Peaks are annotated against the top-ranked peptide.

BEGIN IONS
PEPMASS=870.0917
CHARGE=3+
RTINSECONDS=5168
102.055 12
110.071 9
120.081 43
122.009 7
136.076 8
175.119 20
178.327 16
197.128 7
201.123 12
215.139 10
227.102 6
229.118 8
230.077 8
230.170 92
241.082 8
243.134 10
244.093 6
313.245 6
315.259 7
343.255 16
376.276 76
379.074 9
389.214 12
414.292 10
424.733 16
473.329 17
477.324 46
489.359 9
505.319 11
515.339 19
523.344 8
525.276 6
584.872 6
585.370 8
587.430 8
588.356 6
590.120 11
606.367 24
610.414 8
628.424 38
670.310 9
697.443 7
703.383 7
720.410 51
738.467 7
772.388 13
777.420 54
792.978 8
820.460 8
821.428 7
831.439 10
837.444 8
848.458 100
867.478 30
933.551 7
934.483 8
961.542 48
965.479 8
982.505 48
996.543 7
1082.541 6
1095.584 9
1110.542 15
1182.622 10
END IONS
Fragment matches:
102.055 → imm E
120.081 → imm F
197.128 → TI-H2O internal
201.123 → SL internal
215.139 → TI internal
229.118 → LD internal
230.077 → ND internal
230.170 → whole tag
244.093 → NE internal
315.259 → a1+
343.255 → b1+
376.276 → y1+
379.074 → C(mmts)ND internal
414.292 → b2+
477.324 → y2+
515.339 → b3+
588.356 → y3-H2O+
606.367 → y3+
610.414 → b4-H2O+
628.424 → b4+
703.383 → y4-NH3+
720.410 → y4+
777.420 → b5+
820.460 → a6+
848.458 → b6+
867.478 → y5+
933.551 → a7+
961.542 → b7+
965.479 → y6-NH3+
982.505 → y6+
1082.541 → a8+
1095.584 → y7+
1110.542 → b8+
1182.622 → y8+
Best match: (tmt)-LATIC(mmts)ALC(mmts)NDSSLDFNETK(tmt) (0.99)
Theoretical neutral mass: 2607.2458 Da; Precursor error: +2.8 ppm; Intensity explained: 75%; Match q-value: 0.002; Precursor neutral mass: 2607.253 Da; Peptide ends: one end was not made by the enzyme; Residues the ladder does not order: N9-S11

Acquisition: In terms of species, the sample is from Mus musculus. The sample: strain: C57BL/6J; material: quadriceps muscle; extract: TiO2 phosphopeptide enrichment (acetyl-lysine flow-through); sex: male; mixed groups: young, aged, aged + Corylin, pooled reference. Enzyme used for proteolysis: trypsin. Measured on Orbitrap Fusion Lumos.